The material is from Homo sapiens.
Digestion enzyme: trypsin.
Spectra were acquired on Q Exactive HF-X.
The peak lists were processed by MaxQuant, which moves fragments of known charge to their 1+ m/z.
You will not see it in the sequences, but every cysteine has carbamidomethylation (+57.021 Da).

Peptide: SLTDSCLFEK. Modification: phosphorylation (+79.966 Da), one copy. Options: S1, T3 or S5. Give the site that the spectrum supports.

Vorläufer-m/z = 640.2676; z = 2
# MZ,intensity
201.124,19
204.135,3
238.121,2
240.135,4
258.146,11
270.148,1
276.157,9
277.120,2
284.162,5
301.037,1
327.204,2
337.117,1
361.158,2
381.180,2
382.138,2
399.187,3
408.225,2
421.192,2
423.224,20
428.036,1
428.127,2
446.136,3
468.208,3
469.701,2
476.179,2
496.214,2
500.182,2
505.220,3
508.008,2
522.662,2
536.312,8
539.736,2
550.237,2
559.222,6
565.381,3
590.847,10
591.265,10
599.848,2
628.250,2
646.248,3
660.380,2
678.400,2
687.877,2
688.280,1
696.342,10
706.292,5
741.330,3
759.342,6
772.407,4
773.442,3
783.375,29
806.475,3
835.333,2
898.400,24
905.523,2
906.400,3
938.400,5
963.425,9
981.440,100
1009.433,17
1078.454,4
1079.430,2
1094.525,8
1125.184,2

The modification sits at T3, so the peptide is SLT[Phospho]DSCLFEK. What is seen for b_2 at 201.124 and y_8 at 1079.430 fits T3 and does not fit S1. Evidence: b_3 at 382.138, y_6 at 783.375 and y_7 at 898.400. Fits T3. Does not fit S5.

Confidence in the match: 0.98
Explained peaks: 276.157 is y_2; 423.224 is y_3; 536.312 is y_4; 696.342 is y_5; 783.375 is y_6; 898.400 is y_7; 1079.430 is y_8; 201.124 is b_2; 382.138 is b_3; 258.146 is y_2-H2O; 981.440 is y_8-H3PO4; 1094.525 is y_9-H3PO4; 284.162 is b_3-H3PO4; 399.187 is b_4-H3PO4; 646.248 is b_6-H3PO4; 759.342 is b_7-H3PO4; 906.400 is b_8-H3PO4; 277.120 is FE internal; 361.158 is SCL internal; 421.192 is CLF internal; 550.237 is CLFE internal